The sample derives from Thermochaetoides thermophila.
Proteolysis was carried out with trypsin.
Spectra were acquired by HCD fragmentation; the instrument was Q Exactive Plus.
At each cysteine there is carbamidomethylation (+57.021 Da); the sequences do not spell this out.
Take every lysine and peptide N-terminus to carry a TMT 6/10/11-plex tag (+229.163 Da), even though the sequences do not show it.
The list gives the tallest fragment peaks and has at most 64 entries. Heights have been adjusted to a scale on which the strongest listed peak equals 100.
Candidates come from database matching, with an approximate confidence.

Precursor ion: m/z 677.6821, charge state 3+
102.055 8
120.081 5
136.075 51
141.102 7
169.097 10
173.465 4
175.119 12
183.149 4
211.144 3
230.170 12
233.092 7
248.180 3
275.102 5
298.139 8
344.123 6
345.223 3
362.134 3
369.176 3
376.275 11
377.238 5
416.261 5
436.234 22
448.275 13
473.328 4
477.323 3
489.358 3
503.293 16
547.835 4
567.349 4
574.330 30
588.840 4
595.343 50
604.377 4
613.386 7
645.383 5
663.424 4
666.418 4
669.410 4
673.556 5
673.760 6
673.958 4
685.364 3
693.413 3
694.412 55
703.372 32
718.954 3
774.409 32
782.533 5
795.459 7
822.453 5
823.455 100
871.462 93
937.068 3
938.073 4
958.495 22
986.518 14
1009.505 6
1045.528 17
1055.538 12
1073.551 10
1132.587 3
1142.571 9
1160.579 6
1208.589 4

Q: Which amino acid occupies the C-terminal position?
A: Arginine (R).

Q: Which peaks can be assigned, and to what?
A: 175.119 (y1+), 345.223 (y3+), 416.261 (y4+), 503.293 (y5+), 574.330 (y6+), 703.372 (y7+), 774.409 (y8+), 871.462 (y9+), 436.234 (y9++), 958.495 (y10+), 1045.528 (y11+), 1208.589 (y12+), 377.238 (b1+), 448.275 (b2+), 595.343 (b3+), 694.412 (b4+), 823.455 (b5+), 986.518 (b6+), 1073.551 (b7+), 1160.579 (b8+), 685.364 (y7-H2O+), 1055.538 (b7-H2O+), 1142.571 (b8-H2O+), 567.349 (a3+), 666.418 (a4+), 795.459 (a5+), 1132.587 (a8+), 141.102 (int PA-CO), 169.097 (int PA), 298.139 (int PAE), 369.176 (int PAEA), 102.055 (immonium E), 120.081 (immonium F), 136.075 (immonium Y), 230.170 (tag ion)

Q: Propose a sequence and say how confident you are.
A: FAFVEYSSPAEASAAVR
Reliability: 99%

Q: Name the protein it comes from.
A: Eukaryotic translation initiation factor 3 subunit B (PRT1, G0RXS6, Chaetomium thermophilum), residues 92 to 108.

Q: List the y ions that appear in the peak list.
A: y1, y3, y4, y5, y6, y7, y8, y9, y10, y11 and y12.

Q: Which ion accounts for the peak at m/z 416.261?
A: It is y4+ at m/z 416.261: the last 4 residues (AAVR), charge 1+.